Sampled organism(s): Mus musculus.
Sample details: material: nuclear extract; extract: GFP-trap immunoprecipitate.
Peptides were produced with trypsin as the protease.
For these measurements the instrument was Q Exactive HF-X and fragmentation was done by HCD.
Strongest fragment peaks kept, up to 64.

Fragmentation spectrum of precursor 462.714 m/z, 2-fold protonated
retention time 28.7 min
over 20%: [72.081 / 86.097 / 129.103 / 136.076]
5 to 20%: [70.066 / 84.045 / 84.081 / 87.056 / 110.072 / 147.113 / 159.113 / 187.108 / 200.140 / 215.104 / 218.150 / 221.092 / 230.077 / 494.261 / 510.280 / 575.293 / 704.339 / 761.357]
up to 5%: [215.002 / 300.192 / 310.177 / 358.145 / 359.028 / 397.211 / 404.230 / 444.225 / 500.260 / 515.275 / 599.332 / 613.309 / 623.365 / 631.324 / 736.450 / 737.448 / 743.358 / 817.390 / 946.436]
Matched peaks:
| m/z | ion |
|---|---|
| 147.113 | y1 |
| 218.150 | y2 |
| 404.230 | y3 |
| 575.293 | y5 |
| 704.339 | y6 |
| 761.357 | y7 |
| 221.092 | b2 |
| 129.103 | y1-H2O |
| 200.140 | y2-H2O |
| 500.260 | y4-H2O |
| 84.045 | immonium E-H2O |
| 84.081 | immonium K-NH3 |
| 87.056 | immonium N |
| 136.076 | immonium Y |
First choice: YGEGNWAK
Confidence: 0.99
Theoretical neutral mass: 923.4137 Da
Intensity explained: 54%
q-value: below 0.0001
Measured neutral mass: 923.413 Da
Residues the ladder does not order: G4-N5
Apparently also in the isolation window: VDNLEADHPSYK (3+), giving b2 215.104, y2 310.177, y3 397.211, y4 494.261, y5 631.324, y7 817.390